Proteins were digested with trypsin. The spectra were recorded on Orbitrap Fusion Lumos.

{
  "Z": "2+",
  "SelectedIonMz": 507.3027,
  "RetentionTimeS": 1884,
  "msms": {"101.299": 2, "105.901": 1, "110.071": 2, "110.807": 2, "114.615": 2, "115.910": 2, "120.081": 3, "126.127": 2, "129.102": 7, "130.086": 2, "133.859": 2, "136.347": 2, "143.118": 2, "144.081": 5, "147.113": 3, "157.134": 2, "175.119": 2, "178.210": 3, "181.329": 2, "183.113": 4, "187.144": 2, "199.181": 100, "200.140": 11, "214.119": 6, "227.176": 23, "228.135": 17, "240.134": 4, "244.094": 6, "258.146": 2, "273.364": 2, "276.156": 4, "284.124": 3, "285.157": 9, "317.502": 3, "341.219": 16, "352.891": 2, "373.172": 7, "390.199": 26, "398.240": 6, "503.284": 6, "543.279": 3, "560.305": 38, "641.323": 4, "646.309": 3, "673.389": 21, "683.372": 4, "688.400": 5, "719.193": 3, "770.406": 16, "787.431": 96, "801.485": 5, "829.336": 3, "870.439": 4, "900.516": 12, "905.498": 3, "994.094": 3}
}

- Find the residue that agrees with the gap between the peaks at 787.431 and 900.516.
  The observed gap, 113.085, agrees with the residue mass of leucine or isoleucine (L/I), 113.084.

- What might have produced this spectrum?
  LINLGINEK (99%)

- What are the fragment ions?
  y1-H2O+: 129.102
y1-NH3+: 130.086
y1+: 147.113
a2+: 199.181
internal-IN-CO: 200.140
b2+: 227.176
internal-IN: 228.135
internal-NE: 244.094
y2-H2O+: 258.146
y2+: 276.156
internal-NLG: 285.157
b3+: 341.219
y3-NH3+: 373.172
y3+: 390.199
internal-INLG: 398.240
y4+: 503.284
y5-NH3+: 543.279
y5+: 560.305
y6+: 673.389
y7-NH3+: 770.406
y7+: 787.431
y8+: 900.516